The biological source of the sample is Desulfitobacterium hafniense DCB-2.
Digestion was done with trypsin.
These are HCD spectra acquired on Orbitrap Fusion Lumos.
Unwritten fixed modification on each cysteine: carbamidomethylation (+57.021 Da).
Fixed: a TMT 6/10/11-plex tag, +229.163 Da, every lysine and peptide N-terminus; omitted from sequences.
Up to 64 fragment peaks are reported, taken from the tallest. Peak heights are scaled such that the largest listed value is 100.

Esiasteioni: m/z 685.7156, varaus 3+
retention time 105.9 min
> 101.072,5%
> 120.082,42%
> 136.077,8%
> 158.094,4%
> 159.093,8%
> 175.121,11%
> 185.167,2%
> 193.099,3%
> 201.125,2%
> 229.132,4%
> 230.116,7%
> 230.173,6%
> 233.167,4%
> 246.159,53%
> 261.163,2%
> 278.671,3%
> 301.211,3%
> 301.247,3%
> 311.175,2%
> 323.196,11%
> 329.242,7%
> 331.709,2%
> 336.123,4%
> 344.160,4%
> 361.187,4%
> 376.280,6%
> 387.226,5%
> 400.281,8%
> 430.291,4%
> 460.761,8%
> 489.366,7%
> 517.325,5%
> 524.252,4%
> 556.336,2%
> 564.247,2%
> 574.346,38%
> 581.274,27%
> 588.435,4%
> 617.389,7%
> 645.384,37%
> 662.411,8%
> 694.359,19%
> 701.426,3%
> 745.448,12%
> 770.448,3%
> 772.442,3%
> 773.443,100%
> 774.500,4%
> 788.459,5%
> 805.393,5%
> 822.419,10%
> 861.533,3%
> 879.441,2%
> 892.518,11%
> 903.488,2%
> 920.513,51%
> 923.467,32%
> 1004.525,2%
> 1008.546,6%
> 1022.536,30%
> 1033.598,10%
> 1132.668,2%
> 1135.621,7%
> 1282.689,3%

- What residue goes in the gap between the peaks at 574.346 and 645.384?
  They sit 71.038 apart, and that matches alanine (A) (residue mass 71.037).

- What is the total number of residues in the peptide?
  The peptide has 17 residues.

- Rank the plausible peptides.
  VTSGAQFIVTQLGYDAR
Confidence: very high

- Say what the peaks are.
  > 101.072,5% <imm. Q>
> 120.082,42% <imm. F>
> 136.077,8% <imm. Y>
> 158.094,4% <y1-17>
> 159.093,8% <?>
> 175.121,11% <y1>
> 185.167,2% <?>
> 193.099,3% <?>
> 201.125,2% <VT internal>
> 229.132,4% <y2-17>
> 230.116,7% <TQ internal>
> 230.173,6% <intact tag>
> 233.167,4% <FI-28 internal>
> 246.159,53% <y2>
> 261.163,2% <FI internal>
> 278.671,3% <?>
> 301.211,3% <?>
> 301.247,3% <a1>
> 311.175,2% <?>
> 323.196,11% <?>
> 329.242,7% <b1>
> 331.709,2% <?>
> 336.123,4% <GYD internal>
> 344.160,4% <y3-17>
> 361.187,4% <y3>
> 376.280,6% <?>
> 387.226,5% <?>
> 400.281,8% <?>
> 430.291,4% <b2>
> 460.761,8% <?>
> 489.366,7% <?>
> 517.325,5% <b3>
> 524.252,4% <y4>
> 556.336,2% <b4-18>
> 564.247,2% <y5-17>
> 574.346,38% <b4>
> 581.274,27% <y5>
> 588.435,4% <?>
> 617.389,7% <a5>
> 645.384,37% <b5>
> 662.411,8% <?>
> 694.359,19% <y6>
> 701.426,3% <?>
> 745.448,12% <a6>
> 770.448,3% <?>
> 772.442,3% <?>
> 773.443,100% <b6>
> 774.500,4% <?>
> 788.459,5% <?>
> 805.393,5% <y7-17>
> 822.419,10% <y7>
> 861.533,3% <?>
> 879.441,2% <?>
> 892.518,11% <a7>
> 903.488,2% <b7-17>
> 920.513,51% <b7>
> 923.467,32% <y8>
> 1004.525,2% <y9-18>
> 1008.546,6% <?>
> 1022.536,30% <y9>
> 1033.598,10% <b8>
> 1132.668,2% <b9>
> 1135.621,7% <y10>
> 1282.689,3% <y11>
Another precursor seems to contribute: AVPFGSYGWSGEVIK/3 at m/z 685.72, with 376.28 = y1; 400.28 = b2; 489.37 = y2; 588.44 = y3; 701.43 = b5; 774.50 = y5; 788.46 = b6; 861.53 = y6; 1008.55 = b8